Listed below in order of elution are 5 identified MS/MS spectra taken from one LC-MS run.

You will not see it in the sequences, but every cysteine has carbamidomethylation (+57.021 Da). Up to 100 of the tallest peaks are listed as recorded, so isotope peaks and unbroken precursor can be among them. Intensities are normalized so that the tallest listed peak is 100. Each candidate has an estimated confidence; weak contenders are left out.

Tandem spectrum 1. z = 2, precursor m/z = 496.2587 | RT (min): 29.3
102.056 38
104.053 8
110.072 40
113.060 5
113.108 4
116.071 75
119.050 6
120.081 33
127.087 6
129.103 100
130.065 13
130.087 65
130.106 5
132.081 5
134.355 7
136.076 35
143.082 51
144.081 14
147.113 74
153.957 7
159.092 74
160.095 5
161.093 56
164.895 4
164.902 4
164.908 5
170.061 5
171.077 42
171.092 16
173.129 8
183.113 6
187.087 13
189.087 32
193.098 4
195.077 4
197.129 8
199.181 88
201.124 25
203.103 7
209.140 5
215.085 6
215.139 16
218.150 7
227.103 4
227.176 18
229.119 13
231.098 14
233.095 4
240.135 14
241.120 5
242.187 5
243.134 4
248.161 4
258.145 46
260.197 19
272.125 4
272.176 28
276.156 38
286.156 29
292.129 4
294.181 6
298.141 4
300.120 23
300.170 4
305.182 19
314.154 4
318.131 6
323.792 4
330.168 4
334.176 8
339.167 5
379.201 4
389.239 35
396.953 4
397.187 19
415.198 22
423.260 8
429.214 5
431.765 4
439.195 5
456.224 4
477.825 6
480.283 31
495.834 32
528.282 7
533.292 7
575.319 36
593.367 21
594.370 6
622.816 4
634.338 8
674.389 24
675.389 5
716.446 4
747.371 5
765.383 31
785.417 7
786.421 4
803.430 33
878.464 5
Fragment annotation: 147.113 -> y1 +K | 276.156 -> y2 +E | 389.239 -> y3 +I | 575.319 -> y4 +W | 674.389 -> y5 +V | 803.430 -> y6 +E | 189.087 -> b2 +ST | 318.131 -> b3 +E | 129.103 -> y1-H2O | 130.087 -> y1-NH3 | 258.145 -> y2-H2O | 785.417 -> y6-H2O | 171.077 -> b2-H2O | 300.120 -> b3-H2O | 161.093 -> a2 | 330.168 -> internal-TEV | 397.187 -> internal-EVW-H2O | 415.198 -> internal-EVW | 429.214 -> internal-WIE | 528.282 -> internal-EVWI | 102.056 -> immonium E | 159.092 -> immonium W | 130.106 -> y1-H2O 13C | 160.095 -> immonium W 13C | 675.389 -> y5 13C | 786.421 -> y6-H2O 13C
Matches:
1. STEVWIEK 0.99

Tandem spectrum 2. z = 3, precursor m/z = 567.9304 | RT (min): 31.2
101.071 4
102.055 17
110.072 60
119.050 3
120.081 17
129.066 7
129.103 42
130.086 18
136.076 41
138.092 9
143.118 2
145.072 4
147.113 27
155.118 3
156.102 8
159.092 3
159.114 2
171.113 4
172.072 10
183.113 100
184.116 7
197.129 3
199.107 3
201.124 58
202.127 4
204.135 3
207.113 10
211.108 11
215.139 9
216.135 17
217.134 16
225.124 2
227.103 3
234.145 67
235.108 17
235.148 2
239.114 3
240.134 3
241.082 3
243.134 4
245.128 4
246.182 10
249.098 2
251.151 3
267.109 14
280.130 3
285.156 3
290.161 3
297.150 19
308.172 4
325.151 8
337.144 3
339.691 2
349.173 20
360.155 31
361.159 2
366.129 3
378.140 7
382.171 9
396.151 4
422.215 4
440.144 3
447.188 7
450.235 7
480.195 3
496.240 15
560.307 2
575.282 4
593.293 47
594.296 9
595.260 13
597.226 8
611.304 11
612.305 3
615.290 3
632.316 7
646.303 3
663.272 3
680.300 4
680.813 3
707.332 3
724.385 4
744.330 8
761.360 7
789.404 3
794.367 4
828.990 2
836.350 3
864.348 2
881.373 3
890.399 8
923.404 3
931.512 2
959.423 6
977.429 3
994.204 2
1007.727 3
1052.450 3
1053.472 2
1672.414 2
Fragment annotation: 147.113 -> y1 +K | 234.145 -> y2 +S | 349.173 -> y3 +D | 496.240 -> y4 +F | 593.293 -> y5 +P | 297.150 -> y5 2+ | 707.332 -> y6 +N | 794.367 -> y7 +S | 923.404 -> y8 +E | 1052.450 -> y9 +E | 595.260 -> y10 2+ +H | 129.103 -> y1-H2O | 130.086 -> y1-NH3 | 216.135 -> y2-H2O | 575.282 -> y5-H2O | 211.108 -> b2-H2O | 325.151 -> b3-H2O | 382.171 -> b4-H2O | 632.316 -> b6-H2O | 761.360 -> b7-H2O | 890.399 -> b8-H2O | 977.429 -> b9-H2O | 102.055 -> a1 | 201.124 -> a2 | 143.118 -> internal-GI-CO | 171.113 -> internal-GI | 172.072 -> internal-NG | 217.134 -> internal-PF-CO | 239.114 -> internal-HE-CO | 245.128 -> internal-PF | 249.098 -> internal-HE-H2O | 251.151 -> internal-IH | 267.109 -> internal-HE | 285.156 -> internal-NGI | 308.172 -> internal-GIH | 360.155 -> internal-PFD | 378.140 -> internal-HEE-H2O | 396.151 -> internal-HEE | 422.215 -> internal-NGIH | 447.188 -> internal-PFDS | 110.072 -> immonium H | 120.081 -> immonium F | 202.127 -> a2 13C | 235.148 -> y2 13C | 361.159 -> internal-PFD 13C | 594.296 -> y5 13C
Matches:
1. EVNGIHEESNPFDSK 0.99

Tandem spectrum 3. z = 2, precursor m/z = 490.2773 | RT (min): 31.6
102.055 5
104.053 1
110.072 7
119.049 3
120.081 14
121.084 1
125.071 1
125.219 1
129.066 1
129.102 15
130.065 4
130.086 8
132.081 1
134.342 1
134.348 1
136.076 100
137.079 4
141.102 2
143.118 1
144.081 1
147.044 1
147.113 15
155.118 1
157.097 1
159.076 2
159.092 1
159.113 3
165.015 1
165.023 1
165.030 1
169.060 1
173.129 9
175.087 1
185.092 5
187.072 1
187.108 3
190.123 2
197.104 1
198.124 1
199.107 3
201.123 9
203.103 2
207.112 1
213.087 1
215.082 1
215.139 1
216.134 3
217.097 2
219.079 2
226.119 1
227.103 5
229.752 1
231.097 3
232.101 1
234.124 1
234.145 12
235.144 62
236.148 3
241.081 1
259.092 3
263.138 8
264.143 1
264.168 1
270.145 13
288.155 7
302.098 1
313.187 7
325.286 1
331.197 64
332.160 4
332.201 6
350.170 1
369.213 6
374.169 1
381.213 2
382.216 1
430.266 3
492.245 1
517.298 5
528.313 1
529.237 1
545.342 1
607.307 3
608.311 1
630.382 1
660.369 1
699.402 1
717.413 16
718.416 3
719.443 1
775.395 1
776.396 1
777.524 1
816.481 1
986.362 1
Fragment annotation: 147.113 -> y1 +K | 234.145 -> y2 +S | 331.197 -> y3 +P | 430.266 -> y4 +V | 517.298 -> y5 +S | 630.382 -> y6 +I | 717.413 -> y7 +S | 816.481 -> y8 +V | 263.138 -> b2 +YV | 350.170 -> b3 +S | 129.102 -> y1-H2O | 130.086 -> y1-NH3 | 216.134 -> y2-H2O | 313.187 -> y3-H2O | 699.402 -> y7-H2O | 332.160 -> b3-H2O | 235.144 -> a2 | 157.097 -> internal-PS-CO | 159.113 -> internal-VS-CO | 173.129 -> internal-SI-CO | 185.092 -> internal-PS | 187.108 -> internal-VS | 201.123 -> internal-SI | 270.145 -> internal-SIS-H2O | 288.155 -> internal-SIS | 136.076 -> immonium Y | 137.079 -> immonium Y 13C | 236.148 -> a2 13C | 264.143 -> b2 13C | 332.201 -> y3 13C | 718.416 -> y7 13C
Matches:
1. YVSISVPSK 0.99

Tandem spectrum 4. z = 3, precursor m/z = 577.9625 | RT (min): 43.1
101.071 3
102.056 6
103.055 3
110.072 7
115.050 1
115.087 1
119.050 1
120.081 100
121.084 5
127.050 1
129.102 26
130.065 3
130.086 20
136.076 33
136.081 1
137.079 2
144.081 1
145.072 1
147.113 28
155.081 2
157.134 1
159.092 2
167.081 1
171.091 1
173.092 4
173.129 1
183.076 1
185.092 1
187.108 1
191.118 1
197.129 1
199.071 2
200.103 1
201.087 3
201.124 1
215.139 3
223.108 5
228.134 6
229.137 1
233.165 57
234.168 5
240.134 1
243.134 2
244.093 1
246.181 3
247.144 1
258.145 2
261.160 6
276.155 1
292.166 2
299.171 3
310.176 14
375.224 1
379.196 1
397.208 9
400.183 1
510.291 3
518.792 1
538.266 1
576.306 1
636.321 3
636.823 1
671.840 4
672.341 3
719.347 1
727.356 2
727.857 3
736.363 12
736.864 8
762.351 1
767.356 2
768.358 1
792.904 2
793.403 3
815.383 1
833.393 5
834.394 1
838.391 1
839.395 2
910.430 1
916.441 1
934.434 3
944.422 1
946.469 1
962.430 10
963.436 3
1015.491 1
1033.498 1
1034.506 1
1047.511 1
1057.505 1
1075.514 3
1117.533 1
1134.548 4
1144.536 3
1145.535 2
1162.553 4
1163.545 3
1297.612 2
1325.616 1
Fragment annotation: 147.113 -> y1 +K | 310.176 -> y2 +Y | 397.208 -> y3 +S | 510.291 -> y4 +L | 916.441 -> y7 +YNE | 636.321 -> y10 2+ +AQR | 671.840 -> y11 2+ +A | 736.363 -> y12 2+ +E | 792.904 -> y13 2+ +I | 261.160 -> b2 +FI | 129.102 -> y1-H2O | 130.086 -> y1-NH3 | 292.166 -> y2-H2O | 379.196 -> y3-H2O | 727.356 -> y12-H2O 2+ | 538.266 -> b9-H2O 2+ | 233.165 -> a2 | 173.092 -> internal-EA-CO | 173.129 -> internal-LS-CO | 183.076 -> internal-EA-H2O | 200.103 -> internal-AQ | 201.087 -> internal-EA | 201.124 -> internal-LS | 215.139 -> internal-IE-CO | 243.134 -> internal-IE | 244.093 -> internal-NE | 400.183 -> internal-EAAQ | 101.071 -> immonium Q | 102.056 -> immonium E | 120.081 -> immonium F | 136.076 -> immonium Y | 121.084 -> immonium F 13C | 137.079 -> immonium Y 13C | 234.168 -> a2 13C | 636.823 -> y10 2+ 13C | 672.341 -> y11 2+ 13C | 727.857 -> y12-H2O 2+ 13C | 736.864 -> y12 2+ 13C | 793.403 -> y13 2+ 13C
Matches:
1. FIEAAQRYNELSYK 0.99

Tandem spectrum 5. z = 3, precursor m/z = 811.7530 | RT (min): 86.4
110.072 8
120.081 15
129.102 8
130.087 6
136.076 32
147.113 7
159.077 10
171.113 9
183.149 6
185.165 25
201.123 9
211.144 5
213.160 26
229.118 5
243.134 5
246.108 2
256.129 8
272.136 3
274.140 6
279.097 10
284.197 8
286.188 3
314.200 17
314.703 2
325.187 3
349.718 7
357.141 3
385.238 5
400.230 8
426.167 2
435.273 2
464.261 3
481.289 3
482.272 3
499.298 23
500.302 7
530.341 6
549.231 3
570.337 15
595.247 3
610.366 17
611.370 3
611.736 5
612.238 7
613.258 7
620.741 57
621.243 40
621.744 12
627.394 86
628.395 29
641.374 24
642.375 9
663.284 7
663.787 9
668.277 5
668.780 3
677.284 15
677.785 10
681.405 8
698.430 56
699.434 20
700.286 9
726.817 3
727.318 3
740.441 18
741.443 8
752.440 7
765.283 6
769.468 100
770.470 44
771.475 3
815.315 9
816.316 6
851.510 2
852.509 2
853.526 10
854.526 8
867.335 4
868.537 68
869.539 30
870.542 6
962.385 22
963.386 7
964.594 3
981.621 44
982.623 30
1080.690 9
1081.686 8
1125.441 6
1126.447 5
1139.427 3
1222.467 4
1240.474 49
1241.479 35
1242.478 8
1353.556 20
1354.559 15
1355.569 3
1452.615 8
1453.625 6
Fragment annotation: 147.113 -> y1 +K | 530.341 -> y4 +LNR | 627.394 -> y5 +P | 314.200 -> y5 2+ | 698.430 -> y6 +A | 349.718 -> y6 2+ | 769.468 -> y7 +A | 385.238 -> y7 2+ | 868.537 -> y8 +V | 981.621 -> y9 +L | 1080.690 -> y10 +V | 159.077 -> b2 +TG | 246.108 -> b3 +S | 613.258 -> b6 +ETH | 700.286 -> b7 +S | 815.315 -> b8 +D | 962.385 -> b9 +F | 1125.441 -> b10 +Y | 1240.474 -> b11 +D | 620.741 -> b11 2+ | 1353.556 -> b12 +I | 677.284 -> b12 2+ | 726.817 -> b13 2+ +V | 129.102 -> y1-H2O | 130.087 -> y1-NH3 | 286.188 -> y2-NH3 | 400.230 -> y3-NH3 | 610.366 -> y5-NH3 | 681.405 -> y6-NH3 | 752.440 -> y7-NH3 | 851.510 -> y8-NH3 | 964.594 -> y9-NH3 | 357.141 -> b4-H2O | 595.247 -> b6-H2O | 1222.467 -> b11-H2O | 611.736 -> b11-H2O 2+ | 668.277 -> b12-H2O 2+ | 171.113 -> internal-VA | 183.149 -> internal-PL-CO | 185.165 -> internal-IV-CO | 201.123 -> internal-DI-CO | 211.144 -> internal-PL | 213.160 -> internal-IV | 229.118 -> internal-DI | 279.097 -> internal-YD | 284.197 -> internal-LVA | 325.187 -> internal-PLN | 426.167 -> internal-DFY | 481.289 -> internal-PLNR | 110.072 -> immonium H | 120.081 -> immonium F | 136.076 -> immonium Y | 314.703 -> y5 2+ 13C | 611.370 -> y5-NH3 13C | 612.238 -> b11-H2O 2+ 13C | 621.243 -> b11 2+ 13C | 621.744 -> b11 2+ 13C2 | 628.395 -> y5 13C | 668.780 -> b12-H2O 2+ 13C | 677.785 -> b12 2+ 13C | 699.434 -> y6 13C | 727.318 -> b13 2+ 13C | 770.470 -> y7 13C | 771.475 -> y7 13C2 | 816.316 -> b8 13C | 852.509 -> y8-NH3 13C | 869.539 -> y8 13C | 870.542 -> y8 13C2 | 963.386 -> b9 13C | 982.623 -> y9 13C | 1081.686 -> y10 13C | 1126.447 -> b10 13C | 1241.479 -> b11 13C | 1242.478 -> b11 13C2 | 1354.559 -> b12 13C | 1355.569 -> b12 13C2
Matches:
1. TGSETHSDFYDIVLVAAPLNRK 0.99

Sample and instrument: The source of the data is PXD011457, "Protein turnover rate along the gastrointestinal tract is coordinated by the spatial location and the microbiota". Derived from Mus musculus. Conditions of this sample: fraction: SAX fraction pH 3. Peptides were generated by digestion with trypsin. The fragmentation method was HCD.